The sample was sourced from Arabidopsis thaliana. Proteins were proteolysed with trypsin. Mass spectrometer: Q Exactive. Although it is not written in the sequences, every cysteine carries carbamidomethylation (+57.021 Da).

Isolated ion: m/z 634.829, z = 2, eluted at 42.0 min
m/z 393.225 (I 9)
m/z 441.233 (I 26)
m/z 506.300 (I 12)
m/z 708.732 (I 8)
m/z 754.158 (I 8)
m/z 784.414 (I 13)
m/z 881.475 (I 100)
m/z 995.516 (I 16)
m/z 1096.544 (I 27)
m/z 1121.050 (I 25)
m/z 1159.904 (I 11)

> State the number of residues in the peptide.
Length: 11 residues.

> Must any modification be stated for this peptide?
No, there is none to report.

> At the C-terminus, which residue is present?
That is arginine (R).

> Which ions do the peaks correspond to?
393.225 y3 | 506.300 y4 | 784.414 y6 | 881.475 y7 | 441.233 y7²⁺ | 995.516 y8 | 1096.544 y9

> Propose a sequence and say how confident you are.
TATNPFMLAFR (almost certain)

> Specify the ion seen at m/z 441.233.
The ion y7²⁺ gives the peak at m/z 441.233; it corresponds to the last 7 residues (PFMLAFR), charge 2+.